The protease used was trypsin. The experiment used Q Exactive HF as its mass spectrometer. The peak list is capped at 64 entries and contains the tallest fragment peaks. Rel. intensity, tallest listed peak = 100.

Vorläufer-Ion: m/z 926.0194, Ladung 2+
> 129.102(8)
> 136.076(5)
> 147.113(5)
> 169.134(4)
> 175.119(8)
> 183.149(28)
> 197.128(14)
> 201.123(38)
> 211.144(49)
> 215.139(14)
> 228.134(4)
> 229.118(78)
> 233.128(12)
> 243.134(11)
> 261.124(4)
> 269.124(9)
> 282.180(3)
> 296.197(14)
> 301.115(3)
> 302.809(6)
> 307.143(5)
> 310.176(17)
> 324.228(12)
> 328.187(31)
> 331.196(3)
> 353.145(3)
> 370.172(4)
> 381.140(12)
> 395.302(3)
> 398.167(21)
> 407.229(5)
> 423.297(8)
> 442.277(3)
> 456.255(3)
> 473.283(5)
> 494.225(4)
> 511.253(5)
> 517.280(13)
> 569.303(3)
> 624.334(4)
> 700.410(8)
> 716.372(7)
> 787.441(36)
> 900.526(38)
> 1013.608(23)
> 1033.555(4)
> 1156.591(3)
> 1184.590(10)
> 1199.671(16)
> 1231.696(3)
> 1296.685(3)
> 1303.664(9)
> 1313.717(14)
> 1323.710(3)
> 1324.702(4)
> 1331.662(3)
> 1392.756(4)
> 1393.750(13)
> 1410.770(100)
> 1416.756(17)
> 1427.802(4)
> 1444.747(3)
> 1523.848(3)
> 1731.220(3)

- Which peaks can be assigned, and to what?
  175.119 (y1); 183.149 (int(LP-CO)); 201.123 (a2); 211.144 (int(LP)); 215.139 (int(EI-CO)); 228.134 (int(NI)); 229.118 (b2); 243.134 (int(EI)); 269.124 (int(PNG)); 301.115 (int(NGE)); 310.176 (b3-H2O); 328.187 (b3); 398.167 (int(PNGE)); 456.255 (y4-NH3); 473.283 (y4); 511.253 (int(PNGEI)); 624.334 (int(PNGEII)); 700.410 (y6); 787.441 (y7); 900.526 (y8); 1013.608 (y9); 1199.671 (y11); 1296.685 (y12-NH3); 1313.717 (y12); 1392.756 (y13-H2O); 1393.750 (y13-NH3); 1410.770 (y13); 1523.848 (y14)

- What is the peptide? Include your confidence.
  EVVLPNGEIISNINALR (high)

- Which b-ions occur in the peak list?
  b2 and b3.

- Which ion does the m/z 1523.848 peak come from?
  The ion observed at m/z 1523.848 is y14. It represents the last 14 residues (LPNGEIISNINALR), charge 1+.

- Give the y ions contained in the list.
  y1, y4, y6, y7, y8, y9, y11, y12, y13 and y14.